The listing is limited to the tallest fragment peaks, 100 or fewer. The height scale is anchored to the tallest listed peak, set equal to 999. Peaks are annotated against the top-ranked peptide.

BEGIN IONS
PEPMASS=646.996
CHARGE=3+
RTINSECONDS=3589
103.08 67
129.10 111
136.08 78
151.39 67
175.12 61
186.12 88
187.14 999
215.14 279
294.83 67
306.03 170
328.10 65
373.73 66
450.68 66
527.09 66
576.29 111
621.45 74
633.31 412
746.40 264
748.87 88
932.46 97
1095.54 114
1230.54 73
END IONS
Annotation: {"175.12": "y(1) +R", "576.29": "y(4) +WSQ", "633.31": "y(5) +G", "746.40": "y(6) +L", "1095.54": "y(8) +YW", "748.87": "y(12)++", "215.14": "b(2) +TL", "187.14": "a(2)", "186.12": "internal GK", "136.08": "imm. Y"}
Best hit: TLLDSEGKYWLGWSQR (99%)
Theoretical neutral mass: 1937.9636 Da
Matched intensity: 72%
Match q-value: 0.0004
Protein's organism: Homo sapiens

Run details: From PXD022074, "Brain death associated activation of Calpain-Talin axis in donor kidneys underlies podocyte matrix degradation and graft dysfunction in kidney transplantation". The sample originates from Homo sapiens. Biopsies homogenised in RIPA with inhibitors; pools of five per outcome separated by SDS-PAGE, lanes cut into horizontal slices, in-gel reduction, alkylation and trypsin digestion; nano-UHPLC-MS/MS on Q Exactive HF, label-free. Experimental condition: run type: fraction series; material: kidney cortex biopsy, pooled; fraction: gel slice 10. Protease for the digest: trypsin. Instrument for these spectra: Q Exactive HF.